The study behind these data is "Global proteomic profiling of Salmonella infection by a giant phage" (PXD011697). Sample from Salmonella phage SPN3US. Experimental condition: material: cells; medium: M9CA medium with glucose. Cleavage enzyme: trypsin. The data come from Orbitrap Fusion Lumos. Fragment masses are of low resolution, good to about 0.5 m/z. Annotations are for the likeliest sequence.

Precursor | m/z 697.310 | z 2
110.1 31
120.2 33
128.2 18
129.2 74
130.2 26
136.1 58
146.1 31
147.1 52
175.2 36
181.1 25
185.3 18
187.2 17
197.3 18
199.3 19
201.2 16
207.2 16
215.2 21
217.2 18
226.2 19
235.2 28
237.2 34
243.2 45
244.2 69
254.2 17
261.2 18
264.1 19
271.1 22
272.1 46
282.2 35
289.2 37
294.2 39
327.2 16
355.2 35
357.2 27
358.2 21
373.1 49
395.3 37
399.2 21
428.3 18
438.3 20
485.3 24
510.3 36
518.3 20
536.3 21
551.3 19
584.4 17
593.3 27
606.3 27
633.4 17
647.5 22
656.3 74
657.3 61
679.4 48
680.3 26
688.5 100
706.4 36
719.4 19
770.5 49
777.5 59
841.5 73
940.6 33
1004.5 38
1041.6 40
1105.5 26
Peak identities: 688.5 [p-H2O^2]; 129.2 [y1-H2O]; 841.5 [y7]; 136.1 [imm Y]; 147.1 [y1]; 373.1 [b3-NH3]; 770.5 [y6]; 272.1 [b2-NH3]; 294.2 [y2]; 1004.5 [y8]; 395.3 [y3]; 289.2 [b2]; 510.3 [y4]; 120.2 [imm F]; 606.3 [b5-H2O]; 1105.5 [y9]; 271.1 [b2-H2O]; 536.3 [b4-NH3]; 719.4 [b6-H2O]; 261.2 [a2]; 633.4 [y10^2]
Suggested sequence: QC(cam)TYALM(ox)DTFK
ID confidence: confident, 99%
Chemical formula: C60H92N14O20S2 | Monoisotopic mass: 1392.6054 Da | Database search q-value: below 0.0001 | Organism: Salmonella phage | Measured neutral mass: 1392.605 Da | Order not shown by the fragments: L6-M7